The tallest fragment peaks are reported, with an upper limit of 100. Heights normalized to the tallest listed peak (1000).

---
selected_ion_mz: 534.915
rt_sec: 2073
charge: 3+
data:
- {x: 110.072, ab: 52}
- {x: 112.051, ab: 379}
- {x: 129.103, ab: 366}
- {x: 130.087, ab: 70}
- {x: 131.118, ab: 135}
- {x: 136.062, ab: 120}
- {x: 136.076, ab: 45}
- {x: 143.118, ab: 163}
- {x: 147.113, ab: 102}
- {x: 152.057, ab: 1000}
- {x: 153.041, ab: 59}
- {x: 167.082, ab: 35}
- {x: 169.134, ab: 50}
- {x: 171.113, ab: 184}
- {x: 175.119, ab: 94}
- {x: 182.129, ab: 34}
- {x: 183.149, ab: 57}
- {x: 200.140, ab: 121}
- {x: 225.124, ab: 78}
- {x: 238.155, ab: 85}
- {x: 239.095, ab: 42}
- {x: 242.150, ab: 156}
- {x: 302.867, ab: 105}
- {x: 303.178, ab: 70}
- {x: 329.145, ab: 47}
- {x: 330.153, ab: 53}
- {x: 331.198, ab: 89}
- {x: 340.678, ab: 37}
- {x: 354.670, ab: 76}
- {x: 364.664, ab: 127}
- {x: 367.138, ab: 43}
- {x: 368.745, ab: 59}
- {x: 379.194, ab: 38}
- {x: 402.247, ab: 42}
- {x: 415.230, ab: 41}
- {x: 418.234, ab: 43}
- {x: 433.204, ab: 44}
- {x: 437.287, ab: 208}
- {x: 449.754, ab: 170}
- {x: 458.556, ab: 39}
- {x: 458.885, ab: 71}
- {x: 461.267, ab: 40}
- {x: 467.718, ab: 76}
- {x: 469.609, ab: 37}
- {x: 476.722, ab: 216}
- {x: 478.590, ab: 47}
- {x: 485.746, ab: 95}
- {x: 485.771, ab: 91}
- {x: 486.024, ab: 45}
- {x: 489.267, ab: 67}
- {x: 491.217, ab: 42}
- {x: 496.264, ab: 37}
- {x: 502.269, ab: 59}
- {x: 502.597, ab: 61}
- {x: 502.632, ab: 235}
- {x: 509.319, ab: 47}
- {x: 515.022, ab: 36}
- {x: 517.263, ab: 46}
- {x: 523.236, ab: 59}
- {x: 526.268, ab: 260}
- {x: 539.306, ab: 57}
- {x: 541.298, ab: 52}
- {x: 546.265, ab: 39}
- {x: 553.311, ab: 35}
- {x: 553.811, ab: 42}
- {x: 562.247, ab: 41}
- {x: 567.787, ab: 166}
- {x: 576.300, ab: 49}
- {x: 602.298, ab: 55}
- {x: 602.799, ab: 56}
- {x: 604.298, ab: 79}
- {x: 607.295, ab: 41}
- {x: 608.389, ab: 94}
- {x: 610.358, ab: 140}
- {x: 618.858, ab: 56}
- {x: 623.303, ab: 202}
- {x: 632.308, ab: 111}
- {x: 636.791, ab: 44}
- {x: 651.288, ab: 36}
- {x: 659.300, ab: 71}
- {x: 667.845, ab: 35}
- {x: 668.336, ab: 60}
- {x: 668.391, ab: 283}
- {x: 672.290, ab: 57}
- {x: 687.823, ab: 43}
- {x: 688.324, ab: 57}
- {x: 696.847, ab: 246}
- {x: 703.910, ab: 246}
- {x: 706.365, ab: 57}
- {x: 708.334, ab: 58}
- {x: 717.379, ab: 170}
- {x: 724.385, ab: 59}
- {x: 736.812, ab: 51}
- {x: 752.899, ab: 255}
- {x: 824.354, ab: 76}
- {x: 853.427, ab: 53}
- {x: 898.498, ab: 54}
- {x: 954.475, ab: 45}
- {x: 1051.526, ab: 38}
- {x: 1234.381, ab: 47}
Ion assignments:
110.072 Imm-H
175.119 y1
225.124 b2-NH3
242.150 b2
303.178 y2
402.247 y3
517.263 y9-H2O²⁺
526.268 y9²⁺
539.306 y4
567.787 y10-H3PO4²⁺
632.308 y11-H3PO4²⁺
672.290 y11-H2O²⁺
724.385 y6
736.812 y12-NH3²⁺
853.427 y7
954.475 y8
1051.526 y9
Proposed peptides:
  LQET[Phospho]PTEANHVQR	0.90
Mods: phosphorylation on T4; Formula: C63H104N21O26P; Intensity explained: 15%; Protein: Sodium/hydrogen exchanger 9B2 (SLC9B2, Q86UD5)

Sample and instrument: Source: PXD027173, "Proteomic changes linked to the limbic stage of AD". The specimen is from Homo sapiens. Sample conditions: material: brain tissue, entorhinal cortex; clinical group: Alzheimer's disease (Braak stage III-IV); extract: Fe(III)-IMAC phosphopeptide enrichment. The peptides come from proteins digested with trypsin. Instrument: Q Exactive HF, HCD.